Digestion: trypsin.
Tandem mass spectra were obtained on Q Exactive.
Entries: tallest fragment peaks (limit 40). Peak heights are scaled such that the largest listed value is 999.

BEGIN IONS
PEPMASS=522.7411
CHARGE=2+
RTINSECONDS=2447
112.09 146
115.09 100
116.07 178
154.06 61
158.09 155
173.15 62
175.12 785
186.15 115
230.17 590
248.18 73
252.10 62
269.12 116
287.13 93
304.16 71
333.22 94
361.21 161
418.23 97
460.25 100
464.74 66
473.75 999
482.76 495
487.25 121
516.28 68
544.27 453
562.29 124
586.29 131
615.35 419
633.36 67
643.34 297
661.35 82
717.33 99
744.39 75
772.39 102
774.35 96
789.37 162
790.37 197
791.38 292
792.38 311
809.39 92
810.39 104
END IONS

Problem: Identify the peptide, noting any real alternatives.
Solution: (+229.16)-MGS(+79.97)GVER
ID confidence: 99%

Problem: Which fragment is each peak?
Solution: 112.09 imm(R-NH3), 158.09 y1-NH3, 175.12 y1, 230.17 cleaved tag, 287.13 y2-NH3, 304.16 y2, 333.22 a1, 361.21 b1, 418.23 b2, 460.25 y4, 473.75 precursor-H3PO4++, 487.25 b3-H3PO4, 544.27 b4-H3PO4, 586.29 y6-H3PO4, 643.34 b5-H3PO4, 772.39 b6-H3PO4

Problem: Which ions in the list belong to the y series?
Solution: y1, y2 and y4.

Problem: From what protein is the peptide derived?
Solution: Heterogeneous nuclear ribonucleoprotein M (HNRNPM, P52272), residues 511 to 517.

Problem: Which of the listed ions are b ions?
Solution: b1 and b2.